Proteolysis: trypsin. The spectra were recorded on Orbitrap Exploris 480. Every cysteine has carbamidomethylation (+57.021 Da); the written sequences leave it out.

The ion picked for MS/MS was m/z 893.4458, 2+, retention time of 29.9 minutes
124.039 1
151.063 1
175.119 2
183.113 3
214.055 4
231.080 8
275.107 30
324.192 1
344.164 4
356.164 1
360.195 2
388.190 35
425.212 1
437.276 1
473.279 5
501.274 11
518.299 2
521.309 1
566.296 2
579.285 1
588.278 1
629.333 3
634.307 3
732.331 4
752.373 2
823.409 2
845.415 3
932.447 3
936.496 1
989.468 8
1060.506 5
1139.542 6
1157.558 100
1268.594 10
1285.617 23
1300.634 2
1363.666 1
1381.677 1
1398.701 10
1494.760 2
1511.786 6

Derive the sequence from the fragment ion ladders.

Precursor: m/z 893.4458; charge: 2+; neutral mass: 1784.877 Da.

Here is the y series, read from the C-terminus and starting from water plus a proton (19.018):
y1 175.119: +156.101 = R
y3 425.212: +250.093 = tentatively S + Y, order unknown
y4 588.278: +163.066 = Y
y6 732.331: +144.053 = tentatively G + S, order unknown
y7 845.415: +113.084 = L/I
y8 932.447: +87.032 = S
y9 989.468: +57.021 = G
y10 1060.506: +71.038 = A
y11 1157.558: +97.052 = P
y12 1285.617: +128.059 = Q
y13 1398.701: +113.084 = L/I
y14 1511.786: +113.085 = L/I
End of the y ladder to MH+: 274.10 = maybe H + H

b-ion series, N-terminus onward, starting at 1.007 (a proton):
b2 275.107: +274.100 = maybe H + H
b3 388.190: +113.083 = L/I
b4 501.274: +113.084 = L/I
b5 629.333: +128.059 = Q

Together the steps give [274.100]LLQPAGSL[144.053]Y[250.093]R, with each open stretch written as its mass. I and L are not distinguished.

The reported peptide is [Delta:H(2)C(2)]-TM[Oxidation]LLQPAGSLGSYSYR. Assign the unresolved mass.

[Delta:H(2)C(2)]-TM[Oxidation] accounts for the 274.100 gap (calc. 274.099).
GS accounts for the 144.053 gap (calc. 144.053).
SY accounts for the 250.093 gap (calc. 250.095).
The whole peptide comes to 1784.877 Da, against 1784.877 measured.

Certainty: 0.85
Peak annotations: y1 175.119, y3 425.212, y4 588.278, y6 732.331, y7 845.415, y8 932.447, y9 989.468, y10 1060.506, y11 1157.558, y11++ 579.285, y12 1285.617, y13 1398.701, y14 1511.786, b2 275.107, b3 388.190, b4 501.274, b5 629.333, y11-H2O 1139.542, y12-NH3 1268.594, y12-H2O++ 634.307, y13-NH3 1381.677, y14-NH3 1494.760, b3-CH4SO 324.192, b4-CH4SO 437.276, a3 360.195, a4 473.279